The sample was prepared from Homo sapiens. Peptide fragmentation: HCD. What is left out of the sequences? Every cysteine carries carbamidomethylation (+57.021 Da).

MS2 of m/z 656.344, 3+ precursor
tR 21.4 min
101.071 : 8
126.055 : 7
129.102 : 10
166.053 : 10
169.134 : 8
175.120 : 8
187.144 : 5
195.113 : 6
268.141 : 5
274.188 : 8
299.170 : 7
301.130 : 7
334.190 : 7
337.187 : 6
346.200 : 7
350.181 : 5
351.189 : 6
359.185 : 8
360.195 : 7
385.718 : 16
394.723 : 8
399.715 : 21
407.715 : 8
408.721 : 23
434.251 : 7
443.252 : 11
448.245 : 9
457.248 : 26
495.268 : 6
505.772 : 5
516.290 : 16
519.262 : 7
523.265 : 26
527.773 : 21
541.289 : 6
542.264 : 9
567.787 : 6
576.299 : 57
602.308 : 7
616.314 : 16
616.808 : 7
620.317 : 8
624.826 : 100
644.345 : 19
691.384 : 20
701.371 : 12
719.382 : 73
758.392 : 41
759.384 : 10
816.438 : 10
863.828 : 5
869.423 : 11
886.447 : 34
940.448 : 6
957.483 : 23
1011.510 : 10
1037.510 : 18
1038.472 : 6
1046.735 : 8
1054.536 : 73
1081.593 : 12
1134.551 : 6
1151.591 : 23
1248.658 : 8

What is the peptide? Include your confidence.
EKQHPVPPPAQNQNQVR (99%)

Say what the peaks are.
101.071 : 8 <Q immonium>
126.055 : 7 <n/a>
129.102 : 10 <n/a>
166.053 : 10 <n/a>
169.134 : 8 <n/a>
175.120 : 8 <y1>
187.144 : 5 <n/a>
195.113 : 6 <internal-PP>
268.141 : 5 <n/a>
274.188 : 8 <y2>
299.170 : 7 <n/a>
301.130 : 7 <n/a>
334.190 : 7 <internal-HPV>
337.187 : 6 <n/a>
346.200 : 7 <n/a>
350.181 : 5 <n/a>
351.189 : 6 <b6-18^2+>
359.185 : 8 <n/a>
360.195 : 7 <b6^2+>
385.718 : 16 <n/a>
394.723 : 8 <n/a>
399.715 : 21 <b7-18^2+>
407.715 : 8 <n/a>
408.721 : 23 <b7^2+>
434.251 : 7 <n/a>
443.252 : 11 <n/a>
448.245 : 9 <b8-18^2+>
457.248 : 26 <b8^2+>
495.268 : 6 <a4>
505.772 : 5 <b9^2+>
516.290 : 16 <y4>
519.262 : 7 <y9-17^2+>
523.265 : 26 <b4>
527.773 : 21 <y9^2+>
541.289 : 6 <b10^2+>
542.264 : 9 <n/a>
567.787 : 6 <y10-17^2+>
576.299 : 57 <y10^2+>
602.308 : 7 <b5-18>
616.314 : 16 <y11-17^2+>
616.808 : 7 <n/a>
620.317 : 8 <b5>
624.826 : 100 <y11^2+>
644.345 : 19 <y5>
691.384 : 20 <a6>
701.371 : 12 <b6-18>
719.382 : 73 <b6>
758.392 : 41 <y6>
759.384 : 10 <n/a>
816.438 : 10 <b7>
863.828 : 5 <n/a>
869.423 : 11 <y7-17>
886.447 : 34 <y7>
940.448 : 6 <y8-17>
957.483 : 23 <y8>
1011.510 : 10 <n/a>
1037.510 : 18 <y9-17>
1038.472 : 6 <n/a>
1046.735 : 8 <n/a>
1054.536 : 73 <y9>
1081.593 : 12 <b10>
1134.551 : 6 <y10-17>
1151.591 : 23 <y10>
1248.658 : 8 <y11>